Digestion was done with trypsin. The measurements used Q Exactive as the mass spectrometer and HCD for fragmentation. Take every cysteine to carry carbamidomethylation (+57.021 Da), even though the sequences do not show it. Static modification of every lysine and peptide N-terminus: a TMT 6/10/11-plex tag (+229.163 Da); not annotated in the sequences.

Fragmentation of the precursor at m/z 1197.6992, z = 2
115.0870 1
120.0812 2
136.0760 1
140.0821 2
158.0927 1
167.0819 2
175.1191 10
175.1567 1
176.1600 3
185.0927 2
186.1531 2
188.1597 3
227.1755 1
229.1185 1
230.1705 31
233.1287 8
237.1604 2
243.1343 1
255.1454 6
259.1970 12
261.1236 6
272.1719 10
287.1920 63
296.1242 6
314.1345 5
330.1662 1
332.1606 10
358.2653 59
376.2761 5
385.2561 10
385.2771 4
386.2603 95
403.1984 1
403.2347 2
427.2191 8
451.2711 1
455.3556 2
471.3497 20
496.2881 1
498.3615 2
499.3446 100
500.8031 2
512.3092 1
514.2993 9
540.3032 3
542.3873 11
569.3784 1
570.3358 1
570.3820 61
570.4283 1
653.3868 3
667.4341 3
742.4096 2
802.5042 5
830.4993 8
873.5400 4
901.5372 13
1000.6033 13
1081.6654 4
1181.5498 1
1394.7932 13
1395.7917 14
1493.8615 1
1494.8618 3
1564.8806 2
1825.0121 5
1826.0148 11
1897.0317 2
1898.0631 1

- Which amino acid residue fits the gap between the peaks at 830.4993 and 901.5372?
  The distance between the peaks is 71.0379, which fits the residue mass of alanine (A), 71.0371.

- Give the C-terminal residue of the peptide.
  R (arginine).

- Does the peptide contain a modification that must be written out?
  No, there is none to report.

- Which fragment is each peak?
  immonium Y = 136.0760 | y1-NH3 = 158.0927 | internal PS-H2O = 167.0819 | y1 = 175.1191 | internal PS = 185.0927 | internal LL = 227.1755 | internal VE = 229.1185 | cleaved tag = 230.1705 | internal PY-CO = 233.1287 | internal EL = 243.1343 | y2-NH3 = 255.1454 | a1 = 259.1970 | internal PY = 261.1236 | y2 = 272.1719 | b1 = 287.1920 | internal PSE-H2O = 296.1242 | internal PSE = 314.1345 | internal SEL = 330.1662 | internal APY = 332.1606 | a2 = 358.2653 | y3 = 385.2561 | b2 = 386.2603 | internal APYA = 403.1984 | internal PSEL = 427.2191 | a3 = 471.3497 | y4-H2O = 496.2881 | b3 = 499.3446 | y4 = 514.2993 | internal PSELL = 540.3032 | a4 = 542.3873 | b4 = 570.3820 | internal PSELLL = 653.3868 | b5 = 667.4341 | y6 = 742.4096 | a6 = 802.5042 | b6 = 830.4993 | a7 = 873.5400 | b7 = 901.5372 | b8 = 1000.6033 | y9 = 1081.6654 | y12 = 1394.7932 | y12 iso1 = 1395.7917 | y13 = 1493.8615 | y16 = 1825.0121

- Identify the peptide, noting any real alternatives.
  GVLAPYAVPSELLLVEEIPR (confident)

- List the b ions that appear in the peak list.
  b1, b2, b3, b4, b5, b6, b7 and b8.